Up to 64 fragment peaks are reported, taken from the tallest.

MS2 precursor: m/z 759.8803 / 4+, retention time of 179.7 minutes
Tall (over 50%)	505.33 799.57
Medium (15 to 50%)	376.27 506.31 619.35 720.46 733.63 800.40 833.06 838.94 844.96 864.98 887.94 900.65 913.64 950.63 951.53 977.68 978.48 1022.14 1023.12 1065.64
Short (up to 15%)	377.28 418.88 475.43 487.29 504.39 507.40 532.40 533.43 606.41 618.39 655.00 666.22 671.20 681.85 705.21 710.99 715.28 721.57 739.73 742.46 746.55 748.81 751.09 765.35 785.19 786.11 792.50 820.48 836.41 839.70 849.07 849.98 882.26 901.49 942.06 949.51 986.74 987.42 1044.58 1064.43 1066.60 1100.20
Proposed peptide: [TMT6plex]-LC[Carbamidomethyl]YVALDFEQEMATAASSSS[Formyl]LEK[TMT6plex]
Match probability: 0.50
Could also be: [TMT6plex]-LC[Carbamidomethyl]YVALDFEQEMATAASSS[Formyl]SLEK[TMT6plex] (0.15); [TMT6plex]-LC[Carbamidomethyl]YVALDFEQEMATAASS[Formyl]SSLEK[TMT6plex] (0.15); [TMT6plex]-LC[Carbamidomethyl]YVALDFEQEMATAAS[Formyl]SSSLEK[TMT6plex] (0.15)
Neutral mass: 3035.492 Da
Fragment annotation (best match):
- 376.27: y1 +K[TMT6plex]
- 505.33: y2 +E
- 618.39: y3 +L
- 820.48: y5 +SS[Formyl]
- 619.35: y10²⁺
- 655.00: y11²⁺ +A
- 720.46: y12²⁺ +M
- 785.19: y13²⁺ +E
- 849.07: y14²⁺ +Q
- 913.64: y15²⁺ +E
- 1044.58: y17²⁺ +DF
- 666.22: b3 +[TMT6plex]-LC[Carbamidomethyl]Y
- 765.35: b4 +V
- 836.41: b5 +A
- 949.51: b6 +L
- 1064.43: b7 +D
- 799.57: b11²⁺
- 864.98: b12²⁺ +M
- 900.65: b13²⁺ +A
- 1022.14: b16²⁺ +TAA
- 487.29: y2-H2O
- 942.06: b14-H2O²⁺
- 977.68: b15-H2O²⁺
- 1100.20: b18-H2O²⁺
- 986.74: b15²⁺ or y16²⁺
- 1065.64: y8 or b17²⁺
- 377.28: y1 isotope
- 506.31: y2 isotope

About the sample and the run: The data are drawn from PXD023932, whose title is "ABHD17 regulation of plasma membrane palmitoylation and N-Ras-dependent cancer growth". The origin of the sample is Homo sapiens. Recorded for this sample: strain: OCI-AML3; material: cells. Proteolysis was carried out with trypsin. Spectra were acquired by CID fragmentation. MS2 resolution: low (0.5 m/z tolerance).